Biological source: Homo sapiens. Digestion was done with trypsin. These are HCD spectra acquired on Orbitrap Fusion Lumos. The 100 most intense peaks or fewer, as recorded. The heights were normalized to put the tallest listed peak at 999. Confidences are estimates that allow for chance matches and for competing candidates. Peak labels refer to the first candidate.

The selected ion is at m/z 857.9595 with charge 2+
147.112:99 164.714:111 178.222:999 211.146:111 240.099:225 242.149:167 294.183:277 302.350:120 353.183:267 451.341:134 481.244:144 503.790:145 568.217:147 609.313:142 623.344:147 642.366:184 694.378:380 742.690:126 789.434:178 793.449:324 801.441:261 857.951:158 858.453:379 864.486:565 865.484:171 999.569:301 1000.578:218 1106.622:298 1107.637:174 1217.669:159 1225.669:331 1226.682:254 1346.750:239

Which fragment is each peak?
147.11 [y1 +K] | 294.18 [y2 +F] | 623.34 [y5 +SEI] | 694.38 [y6 +A] | 793.45 [y7 +V] | 864.49 [y8 +A] | 1106.62 [y9 +K[+114.0429]] | 240.10 [b2 +[-17.0265]-QQ] | 353.18 [b3 +L] | 481.24 [b4 +Q] | 1217.67 [y10-NH3] | 242.15 [int(QL)] | 865.48 [y8 13C]

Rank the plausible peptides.
1. [-17.0265]-QQLQQK[+114.0429]AVASEIFK - 99%

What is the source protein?
Unconventional myosin-Ic (MYO1C, O00159), residues 869 to 882.

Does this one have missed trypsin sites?
The peptide contains none.

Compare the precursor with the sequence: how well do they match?
Error in ppm: -0.3 (calculated m/z 857.9598).

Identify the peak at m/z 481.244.
It is b4 at m/z 481.244: the first 4 residues (QQLQ), charge 1+.